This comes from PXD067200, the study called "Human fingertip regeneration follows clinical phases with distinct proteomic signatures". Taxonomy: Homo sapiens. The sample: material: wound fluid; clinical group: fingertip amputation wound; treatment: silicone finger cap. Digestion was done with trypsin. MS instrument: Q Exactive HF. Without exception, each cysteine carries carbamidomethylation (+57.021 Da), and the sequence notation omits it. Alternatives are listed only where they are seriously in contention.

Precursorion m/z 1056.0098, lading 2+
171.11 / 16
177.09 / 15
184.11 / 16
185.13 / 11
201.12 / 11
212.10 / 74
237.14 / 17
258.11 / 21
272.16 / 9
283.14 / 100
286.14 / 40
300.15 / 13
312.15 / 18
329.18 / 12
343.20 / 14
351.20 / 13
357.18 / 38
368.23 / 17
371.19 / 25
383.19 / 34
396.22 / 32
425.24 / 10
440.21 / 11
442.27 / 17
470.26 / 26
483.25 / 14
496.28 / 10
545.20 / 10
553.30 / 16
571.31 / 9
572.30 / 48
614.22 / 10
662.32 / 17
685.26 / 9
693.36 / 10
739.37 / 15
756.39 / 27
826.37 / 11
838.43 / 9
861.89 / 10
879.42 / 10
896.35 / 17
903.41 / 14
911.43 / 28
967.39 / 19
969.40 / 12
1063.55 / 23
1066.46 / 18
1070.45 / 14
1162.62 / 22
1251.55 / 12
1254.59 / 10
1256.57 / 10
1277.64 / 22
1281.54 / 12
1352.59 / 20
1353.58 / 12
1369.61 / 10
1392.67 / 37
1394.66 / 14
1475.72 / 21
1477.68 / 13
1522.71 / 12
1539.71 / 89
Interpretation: VADALTNAVAHVDDM(+15.99)PNALSA
Certainty: very strong, 99%
Formula: C88H143N25O33S
Source protein: Hemoglobin subunit alpha (HBA1, P69905)
Position in protein: 63-83
Observed mass: 2110.005 Da
Residues the ladder does not order: V1-A2, N7-A8, A10-H11, P16-A18, S20-A21
Assigned peaks: 171.11: b2, 177.09: y2, 184.11: internal PN-CO, 185.13: internal AL, 201.12: internal LS, 212.10: internal PN, 237.14: internal HV, 258.11: internal ADA, 272.16: y3-H2O, 283.14: internal PNA, 286.14: b3, 300.15: internal DAL, 329.18: a4, 343.20: y4-H2O, 357.18: b4, 371.19: internal ADAL, 396.22: internal PNAL, 442.27: a5, 470.26: b5, 483.25: internal PNALS, 553.30: b6-H2O, 571.31: b6, 572.30: y6, 739.37: b8-NH3, 756.39: b8, 838.43: b9-NH3, 911.43: b18++, 1063.55: b11, 1162.62: b12, 1256.57: y12, 1277.64: b13, 1392.67: b14, 1475.72: b15-CH4SO, 1539.71: b15